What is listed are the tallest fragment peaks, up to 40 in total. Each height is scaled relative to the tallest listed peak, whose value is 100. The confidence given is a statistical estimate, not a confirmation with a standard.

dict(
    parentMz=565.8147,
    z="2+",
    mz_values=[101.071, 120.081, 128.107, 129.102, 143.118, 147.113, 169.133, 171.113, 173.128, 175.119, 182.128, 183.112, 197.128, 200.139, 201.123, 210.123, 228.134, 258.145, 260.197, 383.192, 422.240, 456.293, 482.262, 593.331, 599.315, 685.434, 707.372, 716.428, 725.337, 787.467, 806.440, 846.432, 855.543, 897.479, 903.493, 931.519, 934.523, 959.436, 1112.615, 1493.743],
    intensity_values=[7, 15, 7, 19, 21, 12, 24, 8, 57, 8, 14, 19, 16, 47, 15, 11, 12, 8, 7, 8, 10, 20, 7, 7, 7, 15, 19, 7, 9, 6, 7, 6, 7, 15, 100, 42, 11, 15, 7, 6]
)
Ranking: {"QVPVDAVFQK": "firm"}
Mods: none
Molecular formula: C52H83N13O15
Error: +1.5 ppm
Explained intensity: 43%
Bonds covered: 5 of 9
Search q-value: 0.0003
Precursor neutral mass: 1129.615 Da
Peak labels: a1 101.071, F immonium 120.081, y1-18 129.102, y1 147.113, a2 200.139, b2-18 210.123, b2 228.134, y2-17 258.145, int(PVDA) 383.192, y3 422.240, int(PVDAV) 482.262, y6 707.372, y7 806.440, y8 903.493

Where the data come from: Species: Nicotiana benthamiana. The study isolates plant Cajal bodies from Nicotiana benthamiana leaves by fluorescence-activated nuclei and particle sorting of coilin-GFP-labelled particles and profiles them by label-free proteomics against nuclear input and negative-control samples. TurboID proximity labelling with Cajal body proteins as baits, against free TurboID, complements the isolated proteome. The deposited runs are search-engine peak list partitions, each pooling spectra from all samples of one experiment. The sample: material: leaf nuclear fractions and isolated Cajal bodies; extract: fluorescence-activated sorted nuclei and particles, crosslink reversed; method: label-free, Orbitrap Exploris 480, top20 HCD; pooled peak list. Cleavage enzyme: trypsin. These are deconvoluted peaks, so an ion of higher charge, the precursor included, can appear at its 1+ m/z.